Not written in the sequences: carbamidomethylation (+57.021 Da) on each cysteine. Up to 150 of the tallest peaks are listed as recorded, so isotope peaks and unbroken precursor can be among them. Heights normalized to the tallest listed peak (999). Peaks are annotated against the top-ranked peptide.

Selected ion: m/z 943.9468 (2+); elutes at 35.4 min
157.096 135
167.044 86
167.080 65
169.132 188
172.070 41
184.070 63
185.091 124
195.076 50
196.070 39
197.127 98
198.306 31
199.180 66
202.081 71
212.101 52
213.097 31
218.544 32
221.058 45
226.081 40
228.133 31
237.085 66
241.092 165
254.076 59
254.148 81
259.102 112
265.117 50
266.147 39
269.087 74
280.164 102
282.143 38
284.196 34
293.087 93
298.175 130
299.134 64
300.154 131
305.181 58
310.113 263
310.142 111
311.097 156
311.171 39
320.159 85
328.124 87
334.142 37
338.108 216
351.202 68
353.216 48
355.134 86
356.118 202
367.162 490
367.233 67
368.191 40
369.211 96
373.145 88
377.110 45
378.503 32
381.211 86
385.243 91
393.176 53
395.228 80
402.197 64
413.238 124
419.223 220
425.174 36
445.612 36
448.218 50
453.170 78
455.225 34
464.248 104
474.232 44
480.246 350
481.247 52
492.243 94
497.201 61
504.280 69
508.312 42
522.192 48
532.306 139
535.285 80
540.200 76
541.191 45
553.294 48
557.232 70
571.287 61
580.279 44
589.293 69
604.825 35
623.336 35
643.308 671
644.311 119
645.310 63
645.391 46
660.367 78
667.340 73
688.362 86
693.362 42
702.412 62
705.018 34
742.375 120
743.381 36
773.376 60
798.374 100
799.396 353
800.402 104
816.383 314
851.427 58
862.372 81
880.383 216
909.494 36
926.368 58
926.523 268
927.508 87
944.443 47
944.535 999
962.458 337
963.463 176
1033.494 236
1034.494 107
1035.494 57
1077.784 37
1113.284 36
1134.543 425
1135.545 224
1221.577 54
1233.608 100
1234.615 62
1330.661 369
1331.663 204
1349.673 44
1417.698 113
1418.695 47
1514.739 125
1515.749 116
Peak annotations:
int. GV 157.096
int. PS-H2O 167.080
int. PV-CO 169.132
int. GN 172.070
b3-H2O 184.070
int. PS 185.091
int. PV 197.127
b3 202.081
int. NP 212.101
int. GM(+31.99) 221.058
b4-H2O 241.092
b4 259.102
int. PVT-H2O 280.164
int. PSP 282.143
int. PVT 298.175
int. NPS 299.134
y2 310.142
int. YGV 320.159
int. LGM(+31.99) 334.142
b5-H2O 355.134
b5-NH3 356.118
y3 367.162
int. PVTA 369.211
b5 373.145
int. PSPV 381.211
int. TAYG 393.176
b6-NH3 453.170
y4 480.246
y4 iso1 481.247
int. YLGM(+31.99) 497.201
b7-NH3 540.200
int. PSPVTA 553.294
b7 557.232
int. PVTAYG 589.293
y5 643.308
y5 iso1 644.311
y5 iso2 645.310
y6 742.375
y6 iso1 743.381
y7 799.396
y7 iso1 800.402
y8 962.458
y8 iso1 963.463
y9 1033.494
y9 iso1 1034.494
y9 iso2 1035.494
y10 1134.543
y10 iso1 1135.545
y11 1233.608
y11 iso1 1234.615
y12 1330.661
y12 iso1 1331.663
y13 1417.698
y13 iso1 1418.695
y14 1514.739
y14 iso1 1515.749
Best candidate: GGSGNPSPVTAYGVYLGM(+31.99)K (prob. 0.90)
Bonds covered: 15 of 18
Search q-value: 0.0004
Protein: Leucine dehydrogenase (Fjoh_2201, A5FHT8)
Location: 180-198
Species: Flavobacterium johnsoniae
Neutral mass: 1885.879 Da
Residues the ladder does not order: G1-S3, M18-K19

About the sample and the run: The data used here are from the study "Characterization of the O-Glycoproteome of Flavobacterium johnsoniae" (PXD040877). The sample under study is from Flavobacterium johnsoniae UW101. Cleaved with trypsin. Acquisition instrument: Orbitrap Fusion Lumos.